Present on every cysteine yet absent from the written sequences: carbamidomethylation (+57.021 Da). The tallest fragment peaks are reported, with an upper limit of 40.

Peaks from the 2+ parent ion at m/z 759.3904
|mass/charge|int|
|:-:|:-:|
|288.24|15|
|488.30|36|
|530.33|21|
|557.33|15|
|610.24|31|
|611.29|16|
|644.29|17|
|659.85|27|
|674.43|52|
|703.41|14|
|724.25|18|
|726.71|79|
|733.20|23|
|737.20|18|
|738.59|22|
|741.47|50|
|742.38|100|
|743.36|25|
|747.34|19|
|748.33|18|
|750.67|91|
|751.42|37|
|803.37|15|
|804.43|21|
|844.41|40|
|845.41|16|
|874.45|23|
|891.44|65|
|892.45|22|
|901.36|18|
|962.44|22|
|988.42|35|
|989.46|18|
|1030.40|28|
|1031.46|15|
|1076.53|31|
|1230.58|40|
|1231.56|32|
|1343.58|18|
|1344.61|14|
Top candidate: MRIENAEGETVLR
Estimated confidence: 0.99
Not ruled out: -
Mods: none | Calculated monoisotopic mass: 1516.7668 Da | Cleavages seen: 9 of 12 | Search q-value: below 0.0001
Peaks accounted for:
y2+ 288.24
y4+ 488.30
y6+ 674.43
y7+ 803.37
y8+ 874.45
y9+ 988.42
y11+ 1230.58
b4+ 530.33
b5+ 644.29
b7+ 844.41
b8+ 901.36
b9+ 1030.40
b12+ 1343.58
prec-H2O++ 750.67
b7+ isotope 845.41
y9+ isotope 989.46
b9+ isotope 1031.46
y11+ isotope 1231.56
b12+ isotope 1344.61

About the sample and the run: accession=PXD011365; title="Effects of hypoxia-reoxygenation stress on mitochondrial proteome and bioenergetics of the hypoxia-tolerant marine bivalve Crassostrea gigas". The biological source of the sample is Magallana gigas. The sample: material: gill mitochondria; extract: phosphoprotein-enriched mitochondrial proteins. Peptides were generated by digestion with trypsin. MS2 resolution: low (0.5 m/z tolerance).